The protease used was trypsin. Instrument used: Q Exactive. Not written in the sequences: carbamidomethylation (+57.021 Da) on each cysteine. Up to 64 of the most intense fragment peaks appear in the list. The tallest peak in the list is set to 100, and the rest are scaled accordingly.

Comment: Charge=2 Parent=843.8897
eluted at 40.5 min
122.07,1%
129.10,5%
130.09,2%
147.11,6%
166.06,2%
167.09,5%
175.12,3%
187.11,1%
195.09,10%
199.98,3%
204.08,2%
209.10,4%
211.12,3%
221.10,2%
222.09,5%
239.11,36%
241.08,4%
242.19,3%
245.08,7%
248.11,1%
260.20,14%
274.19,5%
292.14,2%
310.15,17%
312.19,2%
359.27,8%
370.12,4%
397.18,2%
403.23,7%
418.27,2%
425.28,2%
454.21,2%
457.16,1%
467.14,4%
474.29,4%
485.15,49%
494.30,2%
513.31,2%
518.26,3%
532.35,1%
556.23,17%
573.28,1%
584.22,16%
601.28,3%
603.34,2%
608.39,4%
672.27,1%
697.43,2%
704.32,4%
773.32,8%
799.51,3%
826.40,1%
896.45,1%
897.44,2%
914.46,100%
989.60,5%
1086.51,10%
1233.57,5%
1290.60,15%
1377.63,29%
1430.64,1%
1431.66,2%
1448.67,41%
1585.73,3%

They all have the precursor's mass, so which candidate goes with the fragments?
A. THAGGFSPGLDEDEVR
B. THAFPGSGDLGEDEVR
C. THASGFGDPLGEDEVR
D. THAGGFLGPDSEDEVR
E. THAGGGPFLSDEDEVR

C. A count of matched b and y ions gives 9 for A, 10 for B, 18 for C, 9 for D and 9 for E.

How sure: 99%
Peak labels: 914.46: y8; 1448.67: y14; 239.11: b2; 1377.63: y13; 310.15: b3; 1290.60: y12; 1086.51: y10; 773.32: b8; 403.23: y3; 245.08: internal ED; 274.19: y2; 1233.57: y11; 704.32: y6; 209.10: internal HA; 175.12: y1; 1585.73: y15; 518.26: y4; 601.28: b6; 211.12: a2; 292.14: b3-H2O; 221.10: b2-H2O; 397.18: b4; 454.21: b5; 897.44: y8-NH3; 573.28: a6; 896.45: y8-H2O